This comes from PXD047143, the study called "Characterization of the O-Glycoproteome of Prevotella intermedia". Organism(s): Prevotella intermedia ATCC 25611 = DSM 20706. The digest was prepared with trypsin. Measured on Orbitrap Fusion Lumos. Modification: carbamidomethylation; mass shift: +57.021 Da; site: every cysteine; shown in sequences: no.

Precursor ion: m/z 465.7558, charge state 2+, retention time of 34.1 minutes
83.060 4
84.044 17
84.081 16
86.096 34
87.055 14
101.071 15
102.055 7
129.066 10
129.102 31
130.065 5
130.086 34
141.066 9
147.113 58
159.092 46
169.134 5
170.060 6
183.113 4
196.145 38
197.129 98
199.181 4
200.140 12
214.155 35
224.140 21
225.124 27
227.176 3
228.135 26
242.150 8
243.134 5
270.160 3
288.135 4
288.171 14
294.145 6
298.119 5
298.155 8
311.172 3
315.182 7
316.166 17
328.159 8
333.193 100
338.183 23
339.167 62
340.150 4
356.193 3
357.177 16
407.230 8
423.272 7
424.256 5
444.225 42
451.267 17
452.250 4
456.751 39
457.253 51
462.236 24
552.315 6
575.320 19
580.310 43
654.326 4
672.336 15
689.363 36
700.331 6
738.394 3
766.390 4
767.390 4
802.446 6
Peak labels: [(333.19, "y2"), (339.17, "b3-NH3"), (147.11, "y1"), (159.09, "immonium W"), (580.31, "b5-H2O"), (444.23, "y3-H2O"), (456.75, "parent-H2O++"), (689.36, "y5"), (214.16, "a2"), (130.09, "y1-NH3"), (86.10, "immonium L/I"), (129.10, "y1-H2O"), (225.12, "b2-NH3"), (228.14, "int. LN"), (462.24, "y3"), (338.18, "b3-H2O"), (224.14, "b2-H2O"), (575.32, "y4"), (84.04, "immonium E-H2O"), (451.27, "b4-H2O"), (316.17, "y2-NH3"), (357.18, "int. NLE"), (84.08, "immonium K-NH3"), (672.34, "y5-NH3"), (101.07, "a1"), (87.06, "immonium N"), (200.14, "int. LN-CO"), (242.15, "b2"), (315.18, "y2-H2O"), (102.06, "immonium E"), (802.45, "y6"), (243.13, "int. LE"), (452.25, "b4-NH3"), (766.39, "b6-H2O"), (356.19, "b3")]
Matches:
1. QLNLEWK | near certain
Modified residues: none
Calculated mass: 929.4971 Da
Precursor error: -0.0 ppm
Cleavages seen: 6 of 6
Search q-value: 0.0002
Precursor neutral mass: 929.497 Da